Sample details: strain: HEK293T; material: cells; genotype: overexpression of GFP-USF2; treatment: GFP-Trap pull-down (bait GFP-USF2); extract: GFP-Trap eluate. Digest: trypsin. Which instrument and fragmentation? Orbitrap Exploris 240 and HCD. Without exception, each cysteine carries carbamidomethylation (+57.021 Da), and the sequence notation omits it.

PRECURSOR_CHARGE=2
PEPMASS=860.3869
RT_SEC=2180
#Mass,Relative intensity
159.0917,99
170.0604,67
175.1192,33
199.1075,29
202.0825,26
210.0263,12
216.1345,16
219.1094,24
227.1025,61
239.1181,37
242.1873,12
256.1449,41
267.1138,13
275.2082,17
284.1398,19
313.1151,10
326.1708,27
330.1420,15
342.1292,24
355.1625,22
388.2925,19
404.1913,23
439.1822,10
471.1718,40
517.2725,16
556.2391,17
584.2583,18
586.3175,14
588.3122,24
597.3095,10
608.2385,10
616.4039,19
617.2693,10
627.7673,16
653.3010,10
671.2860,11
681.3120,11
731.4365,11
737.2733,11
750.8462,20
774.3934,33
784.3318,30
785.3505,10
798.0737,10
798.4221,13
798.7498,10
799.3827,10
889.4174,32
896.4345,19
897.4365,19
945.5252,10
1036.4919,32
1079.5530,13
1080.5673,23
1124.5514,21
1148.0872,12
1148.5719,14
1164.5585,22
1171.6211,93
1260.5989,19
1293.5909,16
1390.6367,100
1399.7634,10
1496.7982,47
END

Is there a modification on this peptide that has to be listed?
None to report.

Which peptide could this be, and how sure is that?
SNQPEQFDWAINDR
Reliability: confident
Alternative assignments: none

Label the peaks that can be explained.
175.1192 is y1, 404.1913 is y3, 517.2725 is y4, 588.3122 is y5, 774.3934 is y6, 889.4174 is y7, 1036.4919 is y8, 1164.5585 is y9, 1293.5909 is y10, 1390.6367 is y11, 202.0825 is b2, 330.1420 is b3, 556.2391 is b5, 750.8462 is y12-H2O^2+, 313.1151 is b3-NH3, 355.1625 is internal-QPE, 159.0917 is immonium W